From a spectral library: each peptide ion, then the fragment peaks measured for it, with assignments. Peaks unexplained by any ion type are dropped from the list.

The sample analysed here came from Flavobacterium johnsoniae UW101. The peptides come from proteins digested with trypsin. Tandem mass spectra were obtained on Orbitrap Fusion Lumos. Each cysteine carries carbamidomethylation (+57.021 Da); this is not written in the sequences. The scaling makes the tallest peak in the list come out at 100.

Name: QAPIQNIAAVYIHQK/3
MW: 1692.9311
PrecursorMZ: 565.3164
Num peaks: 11
172.107 35 a(2)+
200.102 36 b(2)+
266.125 44 HQ internal
412.230 71 y(3)+
453.246 50 PIQN internal
525.314 42 y(4)+
652.335 53 b(6)+
688.377 90 y(5)+
787.448 58 y(6)+
858.480 88 y(7)+
929.520 100 y(8)+
Probability: 99%

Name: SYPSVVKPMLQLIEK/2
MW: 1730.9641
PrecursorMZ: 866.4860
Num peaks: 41
147.112 14 y(1)+
157.096 7 PS-CO internal
167.081 18 PS-H2O internal
185.091 30 PS internal
223.107 70 a(2)+
228.170 10 VK internal
229.100 8 PM internal
242.149 10 LQ internal
251.102 14 b(2)+
258.144 21 y(2)-H2O+
266.149 46 PSV-H2O internal
276.155 18 y(2)+
284.160 50 PSV internal
342.184 13 PML internal
355.233 27 LQL internal
383.228 30 PSVV internal
389.239 12 y(3)+
417.176 8 b(4)-H2O+
470.242 22 PMLQ internal
502.323 10 y(4)+
511.323 11 PSVVK internal
516.244 10 b(5)-H2O+
550.329 4 y(9)++
583.326 31 PMLQL internal
615.313 4 b(6)-H2O+
630.379 5 y(5)+
692.914 5 y(12)++
696.410 16 PMLQLI internal
741.440 21 y(13)++
741.941 24 y(13)++ isotope
743.464 9 y(6)+
874.506 4 y(7)+
953.546 9 y(8)-H2O+
971.556 100 y(8)+
1081.642 5 y(9)-H2O+
1099.650 41 y(9)+
1198.718 28 y(10)+
1230.647 4 b(11)+
1297.783 5 y(11)+
1384.817 12 y(12)+
1481.869 12 y(13)+
Probability: 99%

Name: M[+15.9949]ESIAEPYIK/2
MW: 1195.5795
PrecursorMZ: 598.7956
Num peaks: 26
129.102 20 y(1)-H2O+
130.086 11 y(1)-NH3+
136.075 15 immonium Y
147.112 30 y(1)+
201.087 6 AE internal
201.122 6 SI internal
213.086 7 b(2)-CH4SO+
249.090 42 a(2)+
259.074 23 b(2)-H2O+
260.196 20 y(2)+
261.123 25 PY internal
277.085 51 b(2)+
298.138 6 AEP internal
346.106 13 b(3)-H2O+
364.117 24 b(3)+
374.207 18 PYI internal
459.189 10 b(4)-H2O+
520.312 100 y(4)+
566.798 9 p-CH4SO++
631.343 19 y(5)-H2O+
649.355 12 y(5)+
720.391 60 y(6)+
833.474 28 y(7)+
873.399 9 b(8)-CH4SO+
920.505 66 y(8)+
1049.548 9 y(9)+
Probability: 99%

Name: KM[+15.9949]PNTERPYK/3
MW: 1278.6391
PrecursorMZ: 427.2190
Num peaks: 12
129.102 100 y(1)-H2O+
130.086 28 y(1)-NH3+
147.112 26 y(1)+
212.139 37 b(2)-CH4SO+
259.111 17 b(2)-NH3+
276.138 19 b(2)+
421.543 31 p-NH3+++
437.218 15 b(7)++
502.761 35 y(8)++
563.324 22 y(4)+
793.419 37 y(6)+
907.461 47 y(7)+
Probability: 99%

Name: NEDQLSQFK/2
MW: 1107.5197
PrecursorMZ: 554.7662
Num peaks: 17
120.080 17 immonium F
129.102 72 y(1)-H2O+
130.085 19 y(1)-NH3+
147.112 35 y(1)+
201.123 11 LS internal
216.097 68 a(2)+
226.081 34 b(2)-H2O+
227.065 20 b(2)-NH3+
244.092 61 b(2)+
294.180 54 y(2)+
404.231 16 y(3)-H2O+
422.239 23 y(3)+
509.270 78 y(4)+
622.354 45 y(5)+
733.385 22 y(6)-NH3+
750.411 35 y(6)+
865.439 100 y(7)+
Probability: 99%